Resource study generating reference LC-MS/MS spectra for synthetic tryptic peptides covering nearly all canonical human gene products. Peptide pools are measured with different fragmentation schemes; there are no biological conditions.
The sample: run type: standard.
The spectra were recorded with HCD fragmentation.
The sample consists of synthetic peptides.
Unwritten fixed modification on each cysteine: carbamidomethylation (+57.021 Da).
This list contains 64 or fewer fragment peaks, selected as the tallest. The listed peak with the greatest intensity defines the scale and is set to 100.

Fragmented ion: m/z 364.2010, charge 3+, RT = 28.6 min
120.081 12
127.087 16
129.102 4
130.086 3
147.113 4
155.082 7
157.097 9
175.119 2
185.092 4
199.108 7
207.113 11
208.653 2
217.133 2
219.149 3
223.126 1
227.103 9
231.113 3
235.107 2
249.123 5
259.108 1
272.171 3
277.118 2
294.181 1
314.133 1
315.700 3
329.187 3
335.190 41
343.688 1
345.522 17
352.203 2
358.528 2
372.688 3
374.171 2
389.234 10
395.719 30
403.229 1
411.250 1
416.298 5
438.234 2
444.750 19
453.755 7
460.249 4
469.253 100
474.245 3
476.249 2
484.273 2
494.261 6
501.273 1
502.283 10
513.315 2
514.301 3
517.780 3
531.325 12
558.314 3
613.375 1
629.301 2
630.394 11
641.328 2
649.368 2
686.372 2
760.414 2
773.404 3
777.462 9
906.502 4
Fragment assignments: 147.113 -> y1 +K, 416.298 -> y3 +RL, 208.653 -> y3++, 531.325 -> y4 +D, 630.394 -> y5 +V, 315.700 -> y5++, 777.462 -> y6 +F, 389.234 -> y6++, 906.502 -> y7 +E, 453.755 -> y7++, 502.283 -> y8++ +P, 335.190 -> y8+++, 185.092 -> b2 +SP, 314.133 -> b3 +E, 129.102 -> y1-H2O, 130.086 -> y1-NH3, 513.315 -> y4-H2O, 514.301 -> y4-NH3, 444.750 -> y7-H2O++, 157.097 -> a2, 358.528 -> prec-NH3+++, 374.171 -> int(PEF), 120.081 -> F immonium
Best match: SPEFVDRLK
Match probability: 0.99
Mods: none | Molecular formula: C49H79N13O15 | Mass error: -0.6 ppm | Explained intensity: 40% | Bond coverage: 7 of 8 | Measured neutral mass: 1089.581 Da